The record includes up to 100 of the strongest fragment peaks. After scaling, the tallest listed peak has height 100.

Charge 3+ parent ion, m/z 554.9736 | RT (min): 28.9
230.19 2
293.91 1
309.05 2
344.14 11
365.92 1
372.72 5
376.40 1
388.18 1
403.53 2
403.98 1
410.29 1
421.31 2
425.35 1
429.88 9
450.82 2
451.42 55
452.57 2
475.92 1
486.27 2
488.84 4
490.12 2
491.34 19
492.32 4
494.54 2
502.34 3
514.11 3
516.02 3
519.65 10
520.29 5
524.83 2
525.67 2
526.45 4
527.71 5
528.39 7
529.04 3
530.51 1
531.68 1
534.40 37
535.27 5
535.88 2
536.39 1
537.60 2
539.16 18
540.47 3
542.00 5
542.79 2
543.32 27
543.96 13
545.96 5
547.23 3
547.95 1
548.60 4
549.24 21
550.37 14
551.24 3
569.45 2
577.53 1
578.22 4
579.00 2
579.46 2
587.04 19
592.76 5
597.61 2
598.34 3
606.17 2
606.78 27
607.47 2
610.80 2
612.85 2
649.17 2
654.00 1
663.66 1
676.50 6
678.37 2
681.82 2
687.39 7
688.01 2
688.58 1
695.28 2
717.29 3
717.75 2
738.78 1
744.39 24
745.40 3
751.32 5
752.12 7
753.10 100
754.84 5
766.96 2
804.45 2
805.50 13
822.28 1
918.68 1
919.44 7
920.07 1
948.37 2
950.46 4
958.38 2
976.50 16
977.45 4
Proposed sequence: [TMTpro]-AN[Deamidated]GQENGHVK[TMTpro] 95%
Mods: a TMTpro tag on the N-terminus, deamidation on N2 and a TMTpro tag on K10
Monoisotopic mass: 1661.8982 Da
Residues whose order the peaks leave open: A1-N2, G3-Q4, H8-V9
Peak labels: 344.14 y3^2+ | 429.88 y5^2+ | 451.42 y1 | 452.57 y1 13C | 488.84 b7^2+ | 491.34 b2 | 492.32 b2 13C | 520.29 a3 | 587.04 y8^2+ | 606.78 b9^2+ | 676.50 b4 | 687.39 y3 | 744.39 y4 | 745.40 y4 13C | 805.50 b5 | 919.44 b6 | 976.50 b7 | 977.45 b7 13C

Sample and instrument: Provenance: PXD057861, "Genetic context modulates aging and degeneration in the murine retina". Source organism: Mus musculus. The sample: material: retina; mixed conditions: nine mouse strains at 4, 12 and 18 months, both sexes, plus pooled carrier channel. Protease used: trypsin. Instrument and fragmentation method: Orbitrap Eclipse, CID. Expect fragment mass errors of up to 0.5 m/z.